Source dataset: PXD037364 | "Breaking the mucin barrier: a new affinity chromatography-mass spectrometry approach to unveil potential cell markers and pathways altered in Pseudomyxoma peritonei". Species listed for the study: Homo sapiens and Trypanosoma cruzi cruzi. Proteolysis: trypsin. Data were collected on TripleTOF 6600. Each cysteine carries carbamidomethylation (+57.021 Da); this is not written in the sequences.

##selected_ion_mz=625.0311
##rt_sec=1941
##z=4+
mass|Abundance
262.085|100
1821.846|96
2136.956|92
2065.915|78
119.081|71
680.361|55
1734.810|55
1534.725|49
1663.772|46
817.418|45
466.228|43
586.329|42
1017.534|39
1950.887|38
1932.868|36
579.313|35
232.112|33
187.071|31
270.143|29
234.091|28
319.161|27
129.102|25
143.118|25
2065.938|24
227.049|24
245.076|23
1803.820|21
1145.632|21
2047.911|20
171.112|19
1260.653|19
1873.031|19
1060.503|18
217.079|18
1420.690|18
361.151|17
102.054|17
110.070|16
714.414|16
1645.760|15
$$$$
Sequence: TCVADESAENCDKSLHTLFGDK
Probability correct: 99%
Modified residues: only the fixed ones | Calculated mass: 2496.0897 Da | Mass error: +2.2 ppm | Intensity explained: 80% | Bond coverage: 17 of 21 | Protein's organism: Homo sapiens | Measured neutral mass: 2496.095 Da
Identified fragments: {"b2+": 262.085, "y16+": 1821.846, "y19+": 2136.956, "y18+": 2065.915, "y6+": 680.361, "y15+": 1734.810, "y13+": 1534.725, "y14+": 1663.772, "y7+": 817.418, "y4+": 466.228, "y9+": 1017.534, "y17+": 1950.887, "y17-H2O+": 1932.868, "y5+": 579.313, "internal AD": 187.071, "a2+": 234.091, "y3+": 319.161, "y1-H2O+": 129.102, "internal VA-CO": 143.118, "internal DE": 245.076, "y16-H2O+": 1803.820, "y10+": 1145.632, "y18-H2O+": 2047.911, "internal VA": 171.112, "y11+": 1260.653, "y12+": 1420.690, "b3+": 361.151, "immonium E": 102.054, "immonium H": 110.070, "y14-H2O+": 1645.760}